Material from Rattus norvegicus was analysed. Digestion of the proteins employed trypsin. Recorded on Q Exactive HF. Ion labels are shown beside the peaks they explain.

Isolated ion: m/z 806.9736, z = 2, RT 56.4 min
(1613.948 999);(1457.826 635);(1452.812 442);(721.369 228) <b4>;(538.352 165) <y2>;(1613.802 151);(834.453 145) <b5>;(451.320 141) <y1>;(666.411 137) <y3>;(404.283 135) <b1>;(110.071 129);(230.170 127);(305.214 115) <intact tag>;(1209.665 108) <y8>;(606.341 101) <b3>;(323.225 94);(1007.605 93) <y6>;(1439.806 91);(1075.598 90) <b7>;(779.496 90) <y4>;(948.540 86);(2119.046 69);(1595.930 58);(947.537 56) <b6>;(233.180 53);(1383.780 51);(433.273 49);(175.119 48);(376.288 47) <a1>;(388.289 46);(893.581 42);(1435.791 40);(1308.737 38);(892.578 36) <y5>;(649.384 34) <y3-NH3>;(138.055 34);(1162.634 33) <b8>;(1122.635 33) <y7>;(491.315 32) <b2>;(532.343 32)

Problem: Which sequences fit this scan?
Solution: (tmtpro)-VSN(deam)DIIQSK(tmtpro) (99%)

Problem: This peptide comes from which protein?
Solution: Neural cell adhesion molecule 2 (Ncam2, Q6RKB3), residues 823 to 831.

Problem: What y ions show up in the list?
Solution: y1, y2, y3, y4, y5, y6, y7 and y8.